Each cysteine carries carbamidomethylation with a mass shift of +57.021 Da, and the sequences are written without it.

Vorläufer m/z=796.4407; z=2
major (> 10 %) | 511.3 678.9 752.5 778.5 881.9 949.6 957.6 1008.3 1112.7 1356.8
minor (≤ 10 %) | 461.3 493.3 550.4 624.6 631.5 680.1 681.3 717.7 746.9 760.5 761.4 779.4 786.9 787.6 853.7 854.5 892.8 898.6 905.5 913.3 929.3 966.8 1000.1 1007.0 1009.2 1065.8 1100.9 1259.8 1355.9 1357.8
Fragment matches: y3 461.3, y5 631.5, y11(2+) 678.9, y12(2+) 746.9, y6-H2O 760.5, y6 778.5, y6+i 779.4, prec-H2O(2+) 787.6, y8 949.6, y9 1112.7, y10 1259.8, y11 1356.8, y11+i 1357.8
Suggested sequence: VK[Label:13C(6)15N(2)]PFYGNFGIYLR[Label:13C(6)15N(4)]
Probability: 99%
Calculated monoisotopic mass: 1590.8678 Da; Share of listed intensity explained: 58%; Cleavages seen: 8 of 12; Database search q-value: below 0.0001; Protein: Probable glycine dehydrogenase (decarboxylating) subunit 2 (gcvPB, A6QH79); Protein's organism: Staphylococcus aureus; Measured neutral mass: 1590.867 Da

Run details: The sample was taken from Staphylococcus aureus subsp. aureus str. Newman. Conditions of this sample: strain: Newman; material: cells; medium: chemically defined medium without methionine; treatment: methionine addition after methionine deprivation; dose: 10 mM methionine. Protease used: trypsin. Expect fragment mass errors of up to 0.5 m/z.